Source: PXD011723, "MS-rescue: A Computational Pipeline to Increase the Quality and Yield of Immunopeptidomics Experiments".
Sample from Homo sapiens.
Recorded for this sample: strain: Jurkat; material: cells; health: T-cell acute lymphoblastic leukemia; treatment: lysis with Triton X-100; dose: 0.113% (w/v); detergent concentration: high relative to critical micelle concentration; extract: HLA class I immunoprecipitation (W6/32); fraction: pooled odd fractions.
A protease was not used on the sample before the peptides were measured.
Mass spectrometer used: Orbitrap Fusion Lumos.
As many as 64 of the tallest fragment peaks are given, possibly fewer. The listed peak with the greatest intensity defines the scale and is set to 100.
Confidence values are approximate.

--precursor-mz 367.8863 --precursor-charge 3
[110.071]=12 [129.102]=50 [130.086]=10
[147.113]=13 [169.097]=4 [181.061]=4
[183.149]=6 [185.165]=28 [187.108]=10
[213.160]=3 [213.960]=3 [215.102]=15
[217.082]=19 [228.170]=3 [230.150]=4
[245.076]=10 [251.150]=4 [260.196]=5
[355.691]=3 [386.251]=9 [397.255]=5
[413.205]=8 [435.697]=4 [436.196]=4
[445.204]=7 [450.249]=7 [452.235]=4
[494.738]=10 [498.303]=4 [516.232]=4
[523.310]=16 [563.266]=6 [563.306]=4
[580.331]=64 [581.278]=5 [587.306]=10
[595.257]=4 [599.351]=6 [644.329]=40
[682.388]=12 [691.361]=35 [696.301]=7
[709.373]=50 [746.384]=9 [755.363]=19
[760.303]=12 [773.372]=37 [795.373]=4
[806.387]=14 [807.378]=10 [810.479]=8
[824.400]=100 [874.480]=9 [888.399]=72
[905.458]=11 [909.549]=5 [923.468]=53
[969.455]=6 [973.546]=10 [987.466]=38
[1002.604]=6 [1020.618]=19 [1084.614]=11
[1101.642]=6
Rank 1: KVKM(ox)TTHLK
Conf.: highly likely
Formula: C48H88N14O13S
Monoisotopic mass: 1100.6376 Da
Mass error: -0.5 ppm
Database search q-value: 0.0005
Protein's organism: Homo sapiens
Order taken from the database: none
Fragment assignments: 110.071 imm H, 129.102 y1-H2O, 130.086 y1-NH3, 147.113 y1, 228.170 b2, 260.196 y2, 397.255 y3, 498.303 y4, 599.351 y5, 682.388 y6-CH4SO, 746.384 y6, 810.479 y7-CH4SO, 874.480 y7, 909.549 y8-CH4SO, 973.546 y8, 1101.642 precursor
Likely interfering peptide: IVDEGHRM(ox)K, 3+, precursor 367.52. Ions: 213.160 b2, 450.249 y3, 587.306 y4, 644.329 y5, 773.372 y6, 888.399 y7, 987.466 y8